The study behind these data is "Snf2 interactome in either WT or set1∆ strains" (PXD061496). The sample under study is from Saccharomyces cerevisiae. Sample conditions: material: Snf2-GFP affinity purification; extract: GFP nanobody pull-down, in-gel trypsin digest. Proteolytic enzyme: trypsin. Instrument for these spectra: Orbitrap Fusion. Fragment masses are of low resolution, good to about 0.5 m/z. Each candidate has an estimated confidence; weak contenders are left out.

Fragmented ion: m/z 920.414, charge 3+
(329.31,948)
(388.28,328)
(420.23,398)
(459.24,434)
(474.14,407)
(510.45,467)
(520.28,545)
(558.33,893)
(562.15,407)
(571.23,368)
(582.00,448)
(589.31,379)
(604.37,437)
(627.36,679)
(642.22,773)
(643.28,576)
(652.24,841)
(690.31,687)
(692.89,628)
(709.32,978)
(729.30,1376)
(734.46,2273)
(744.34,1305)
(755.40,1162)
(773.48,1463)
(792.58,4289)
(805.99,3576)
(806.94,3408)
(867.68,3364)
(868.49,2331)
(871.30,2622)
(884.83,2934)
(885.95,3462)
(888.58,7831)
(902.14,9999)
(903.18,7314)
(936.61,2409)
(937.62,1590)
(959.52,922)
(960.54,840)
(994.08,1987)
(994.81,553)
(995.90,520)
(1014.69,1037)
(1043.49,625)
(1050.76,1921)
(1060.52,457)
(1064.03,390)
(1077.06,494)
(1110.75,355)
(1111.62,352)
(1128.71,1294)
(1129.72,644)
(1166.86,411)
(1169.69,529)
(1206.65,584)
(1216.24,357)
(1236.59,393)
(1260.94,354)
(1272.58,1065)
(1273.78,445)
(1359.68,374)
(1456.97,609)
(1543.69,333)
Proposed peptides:
1. EDKSEAIDGN[Deamidated]GEIKGENIDADNDGPR (prob. 85%)
Formula: C110H175N33O50
Calculated mass: 2758.2166 Da
Protein match: Transcription regulatory protein SNF2 (SNF2, P22082)
Protein positions: 1392-1417
Taxon: Saccharomyces cerevisiae
Neutral mass: 2758.220 Da
Marked peaks: y3 at 329.31; y5 at 558.33; b5-18 at 571.23; b5 at 589.31; y7 at 744.34; b7-18 at 755.40; b7 at 773.48; b8 at 888.58; y18^2 at 936.61; y19^2 at 994.08; b10-17 at 1043.49; y20^2 at 1050.76; b10 at 1060.52; y21-18^2 at 1077.06; b23^2 at 1216.24; y12 at 1272.58; b13 at 1359.68